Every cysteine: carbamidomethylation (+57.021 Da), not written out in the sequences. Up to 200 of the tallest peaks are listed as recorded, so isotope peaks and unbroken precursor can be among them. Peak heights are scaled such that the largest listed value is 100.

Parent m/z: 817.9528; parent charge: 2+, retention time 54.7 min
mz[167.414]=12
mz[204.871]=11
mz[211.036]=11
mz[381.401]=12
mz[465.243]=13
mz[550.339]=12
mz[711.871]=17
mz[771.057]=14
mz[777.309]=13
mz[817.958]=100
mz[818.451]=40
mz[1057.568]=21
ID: VIDHIQAVKENVGGR
Match confidence: 60%
Other possibilities: none in contention
Observed mass: 1633.891 Da
Peak assignments: 1057.57 y10, 711.87 y13^2, 465.24 b4

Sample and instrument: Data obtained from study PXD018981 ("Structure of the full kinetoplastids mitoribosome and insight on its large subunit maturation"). Species listed for the study: Leishmania tarentolae and Trypanosoma cruzi cruzi. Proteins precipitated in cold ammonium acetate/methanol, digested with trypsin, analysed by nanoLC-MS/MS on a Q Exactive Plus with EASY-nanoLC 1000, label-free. Digestion of the proteins employed trypsin.